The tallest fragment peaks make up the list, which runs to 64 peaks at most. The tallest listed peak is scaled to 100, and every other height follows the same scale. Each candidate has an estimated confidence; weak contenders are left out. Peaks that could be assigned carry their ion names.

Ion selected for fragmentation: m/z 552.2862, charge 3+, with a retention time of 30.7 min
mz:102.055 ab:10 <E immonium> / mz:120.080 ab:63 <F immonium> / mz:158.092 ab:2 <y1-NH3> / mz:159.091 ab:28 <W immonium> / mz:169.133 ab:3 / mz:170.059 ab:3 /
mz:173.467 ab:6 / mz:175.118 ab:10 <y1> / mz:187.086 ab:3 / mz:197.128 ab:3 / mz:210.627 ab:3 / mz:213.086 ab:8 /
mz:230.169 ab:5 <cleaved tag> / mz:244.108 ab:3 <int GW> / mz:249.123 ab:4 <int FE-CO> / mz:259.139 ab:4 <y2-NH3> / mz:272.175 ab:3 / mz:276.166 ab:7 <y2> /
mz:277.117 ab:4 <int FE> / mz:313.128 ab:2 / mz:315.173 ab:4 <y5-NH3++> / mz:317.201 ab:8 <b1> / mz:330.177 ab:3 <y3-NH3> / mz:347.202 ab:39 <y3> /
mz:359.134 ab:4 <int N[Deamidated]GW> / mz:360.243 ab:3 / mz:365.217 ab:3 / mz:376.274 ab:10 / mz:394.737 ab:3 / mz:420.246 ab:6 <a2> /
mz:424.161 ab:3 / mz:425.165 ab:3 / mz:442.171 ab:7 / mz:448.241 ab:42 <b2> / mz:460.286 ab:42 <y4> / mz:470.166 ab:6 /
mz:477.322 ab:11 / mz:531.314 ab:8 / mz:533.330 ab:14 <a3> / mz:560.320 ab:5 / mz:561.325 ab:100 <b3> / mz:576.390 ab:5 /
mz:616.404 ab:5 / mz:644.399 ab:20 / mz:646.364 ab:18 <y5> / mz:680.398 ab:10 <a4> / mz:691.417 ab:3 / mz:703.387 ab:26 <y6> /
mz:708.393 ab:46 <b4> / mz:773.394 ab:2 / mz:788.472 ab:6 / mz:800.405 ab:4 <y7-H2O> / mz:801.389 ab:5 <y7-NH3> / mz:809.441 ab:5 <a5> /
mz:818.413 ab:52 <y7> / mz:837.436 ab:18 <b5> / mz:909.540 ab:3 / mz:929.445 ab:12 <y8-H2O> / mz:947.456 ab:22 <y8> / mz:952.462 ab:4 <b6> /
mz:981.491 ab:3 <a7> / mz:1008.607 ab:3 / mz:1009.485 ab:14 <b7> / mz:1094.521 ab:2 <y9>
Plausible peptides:
* [TMT6plex]-SMLFEN[Deamidated]GWIATR	confident
PTMs: a TMT 6/10/11-plex tag on the N-terminus and deamidation on N6 | Chemical formula: C72[13C]4H116N17[15N]O21S | Calculated monoisotopic mass: 1653.8388 Da | Precursor error: -1.2 ppm | Intensity explained: 82% | Taxon: Chaetomium thermophilum | Measured neutral mass: 1653.837 Da

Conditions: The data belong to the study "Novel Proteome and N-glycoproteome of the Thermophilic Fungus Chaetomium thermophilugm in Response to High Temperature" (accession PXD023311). Origin (species): Thermochaetoides thermophila. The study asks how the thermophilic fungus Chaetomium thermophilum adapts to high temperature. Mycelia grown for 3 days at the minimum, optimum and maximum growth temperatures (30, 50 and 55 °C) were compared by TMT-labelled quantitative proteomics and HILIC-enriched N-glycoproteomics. Peptides were generated by digestion with trypsin. Note that the data were acquired on Q Exactive Plus with HCD fragmentation.